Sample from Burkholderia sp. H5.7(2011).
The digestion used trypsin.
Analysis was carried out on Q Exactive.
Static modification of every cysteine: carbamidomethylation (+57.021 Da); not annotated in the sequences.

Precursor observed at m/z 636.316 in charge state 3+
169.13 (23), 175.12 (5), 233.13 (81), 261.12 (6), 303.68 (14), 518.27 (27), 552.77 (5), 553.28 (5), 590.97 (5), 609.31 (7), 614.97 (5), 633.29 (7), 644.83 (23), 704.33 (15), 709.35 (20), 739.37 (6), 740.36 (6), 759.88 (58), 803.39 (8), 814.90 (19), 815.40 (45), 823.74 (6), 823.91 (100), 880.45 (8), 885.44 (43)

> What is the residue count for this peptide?
Residue count: 17.

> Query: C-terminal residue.
R (arginine).

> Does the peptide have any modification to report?
Yes: oxidation on M1.

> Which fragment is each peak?
175.12 [y1]; 233.13 [a2]; 261.12 [b2]; 518.27 [y5]; 552.77 [b9(2+)]; 633.29 [y6]; 644.83 [y12(2+)]; 704.33 [y7]; 709.35 [y13(2+)]; 759.88 [y14(2+)]; 803.39 [y8]; 814.90 [y15-H2O(2+)]; 815.40 [y15-NH3(2+)]; 823.91 [y15(2+)]; 880.45 [y16(2+)]

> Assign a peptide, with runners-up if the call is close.
#1 M(+15.99)IQTESRLEVADNTGAR | 0.99

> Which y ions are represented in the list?
y1, y5, y6, y7, y8, y12, y13, y14, y15 and y16.

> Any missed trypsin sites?
1: after R7.

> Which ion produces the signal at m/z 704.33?
Ion y7 is the peak at m/z 704.33: the last 7 residues (ADNTGAR), charge 1+.